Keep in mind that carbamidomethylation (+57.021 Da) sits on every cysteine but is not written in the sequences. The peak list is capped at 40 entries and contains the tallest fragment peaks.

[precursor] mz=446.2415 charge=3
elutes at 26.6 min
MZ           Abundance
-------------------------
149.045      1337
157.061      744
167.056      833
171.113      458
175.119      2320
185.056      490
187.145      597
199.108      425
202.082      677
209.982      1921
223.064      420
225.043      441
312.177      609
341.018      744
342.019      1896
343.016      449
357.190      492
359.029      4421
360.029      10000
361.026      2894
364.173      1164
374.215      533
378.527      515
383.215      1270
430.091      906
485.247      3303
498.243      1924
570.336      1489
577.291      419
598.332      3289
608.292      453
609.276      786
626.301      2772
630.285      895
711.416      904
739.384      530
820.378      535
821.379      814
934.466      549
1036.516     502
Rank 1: RAEQLLQDAHR
Reliability: 99%
Runners-up: none
Modifications: none | Theoretical neutral mass: 1335.7007 Da | Precursor mass error: +1.4 ppm | Matched intensity: 36% | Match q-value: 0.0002 | Neutral mass: 1335.703 Da
Peaks accounted for:
175.12 y1
312.18 y2
357.19 b3
383.22 y3
485.25 b4
498.24 y4
570.34 a5
598.33 b5
608.29 y5-H2O
609.28 y5-NH3
626.30 y5
711.42 b6
739.38 y6

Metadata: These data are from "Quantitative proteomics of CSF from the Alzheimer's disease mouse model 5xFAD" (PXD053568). Species sampled: Mus musculus. The sample: material: cerebrospinal fluid. Proteins were subjected to digestion with trypsin. Spectra were recorded on Q Exactive HF using HCD fragmentation.